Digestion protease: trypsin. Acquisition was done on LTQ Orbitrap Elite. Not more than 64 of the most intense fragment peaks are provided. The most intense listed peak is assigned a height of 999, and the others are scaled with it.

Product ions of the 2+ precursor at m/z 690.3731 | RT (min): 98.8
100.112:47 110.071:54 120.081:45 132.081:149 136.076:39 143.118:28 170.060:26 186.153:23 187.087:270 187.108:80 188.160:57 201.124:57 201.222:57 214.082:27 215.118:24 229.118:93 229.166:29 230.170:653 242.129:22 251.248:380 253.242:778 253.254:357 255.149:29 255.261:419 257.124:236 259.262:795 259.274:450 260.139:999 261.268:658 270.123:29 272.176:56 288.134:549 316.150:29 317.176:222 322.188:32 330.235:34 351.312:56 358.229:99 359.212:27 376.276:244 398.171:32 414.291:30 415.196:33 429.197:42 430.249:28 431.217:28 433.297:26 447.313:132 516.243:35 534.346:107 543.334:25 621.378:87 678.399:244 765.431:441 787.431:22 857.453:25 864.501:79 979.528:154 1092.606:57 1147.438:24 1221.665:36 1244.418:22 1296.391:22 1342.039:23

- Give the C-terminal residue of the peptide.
  Lysine, K.

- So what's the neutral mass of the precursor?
  The calculation (m/z − 1.00728) × 2 returns 1378.732 Da.

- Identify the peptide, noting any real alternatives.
  * TWIDVSGSSAK(tmt) | confident

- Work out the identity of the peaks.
  230.170 [cleaved tag] | 260.139 [a2] | 270.123 [b2-H2O] | 288.134 [b2] | 376.276 [y1] | 415.196 [internal WID] | 447.313 [y2] | 516.243 [b4] | 534.346 [y3] | 621.378 [y4] | 678.399 [y5] | 765.431 [y6] | 864.501 [y7] | 979.528 [y8] | 1092.606 [y9]

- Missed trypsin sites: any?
  Count: 0.

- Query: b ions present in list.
  b2 and b4.

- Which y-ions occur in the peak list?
  y1, y2, y3, y4, y5, y6, y7, y8 and y9.

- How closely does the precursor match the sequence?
  The m/z should be 690.3720 in theory, so the error is +1.5 ppm.